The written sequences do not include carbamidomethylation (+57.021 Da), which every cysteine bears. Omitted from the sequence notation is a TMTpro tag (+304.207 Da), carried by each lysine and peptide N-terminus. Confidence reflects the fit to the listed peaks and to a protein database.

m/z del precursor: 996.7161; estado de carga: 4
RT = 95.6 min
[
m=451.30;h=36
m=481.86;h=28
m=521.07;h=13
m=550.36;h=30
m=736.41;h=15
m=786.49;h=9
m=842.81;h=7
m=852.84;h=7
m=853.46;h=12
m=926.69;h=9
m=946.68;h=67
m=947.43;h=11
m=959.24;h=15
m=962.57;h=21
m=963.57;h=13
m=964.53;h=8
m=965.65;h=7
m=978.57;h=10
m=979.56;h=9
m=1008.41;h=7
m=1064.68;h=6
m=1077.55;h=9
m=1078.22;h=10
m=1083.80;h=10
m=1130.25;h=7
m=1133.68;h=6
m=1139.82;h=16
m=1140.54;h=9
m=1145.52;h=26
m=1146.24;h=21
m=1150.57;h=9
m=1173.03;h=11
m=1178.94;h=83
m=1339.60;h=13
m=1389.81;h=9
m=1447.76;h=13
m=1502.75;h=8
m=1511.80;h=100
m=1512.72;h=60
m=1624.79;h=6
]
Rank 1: NADGFIDLEEYIGDM(+15.99)YSHDGNTDEPEWVK
Match confidence: good, 90%
Other possibilities: none close
Modified residues: oxidation on M15
Formula: C163[13C]14H257N37[15N]4O61S
Calculated monoisotopic mass: 3982.8340 Da
Precursor mass error: +0.3 ppm
Bonds covered: 9 of 28
Order not shown by the fragments: N1-Y11, G13-D14, M15-Y16, S17-T22, D23-E24, P25-E26
Peaks accounted for:
[
m=451.30;h=36 = y1
m=481.86;h=28 = y5(2+)
m=521.07;h=13 = ?
m=550.36;h=30 = y2
m=736.41;h=15 = y3
m=786.49;h=9 = b11(2+)
m=842.81;h=7 = b12(2+)
m=852.84;h=7 = ?
m=853.46;h=12 = ?
m=926.69;h=9 = ?
m=946.68;h=67 = ?
m=947.43;h=11 = ?
m=959.24;h=15 = ?
m=962.57;h=21 = y5
m=963.57;h=13 = y5 isotope
m=964.53;h=8 = ?
m=965.65;h=7 = ?
m=978.57;h=10 = ?
m=979.56;h=9 = ?
m=1008.41;h=7 = ?
m=1064.68;h=6 = y15(2+)
m=1077.55;h=9 = ?
m=1078.22;h=10 = ?
m=1083.80;h=10 = b16(2+)
m=1130.25;h=7 = ?
m=1133.68;h=6 = b8-NH3
m=1139.82;h=16 = ?
m=1140.54;h=9 = ?
m=1145.52;h=26 = ?
m=1146.24;h=21 = ?
m=1150.57;h=9 = b8 or y17(2+)
m=1173.03;h=11 = ?
m=1178.94;h=83 = ?
m=1339.60;h=13 = ?
m=1389.81;h=9 = b22(2+)
m=1447.76;h=13 = ?
m=1502.75;h=8 = b24-H2O(2+)
m=1511.80;h=100 = b24(2+)
m=1512.72;h=60 = ?
m=1624.79;h=6 = b26(2+)
]

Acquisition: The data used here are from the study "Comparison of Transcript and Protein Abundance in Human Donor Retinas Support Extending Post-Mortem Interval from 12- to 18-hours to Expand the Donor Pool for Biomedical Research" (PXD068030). The sample derives from Homo sapiens. Conditions of this sample: material: retina (macular punch inferior to fovea); mixed in multiplex: post-mortem interval 12 h and 18 h, 7 donors; fraction: high pH fraction 21% acetonitrile. Enzyme used for proteolysis: trypsin. MS/MS on Orbitrap Eclipse, fragmentation by CID. Fragment masses are of low resolution, good to about 0.5 m/z.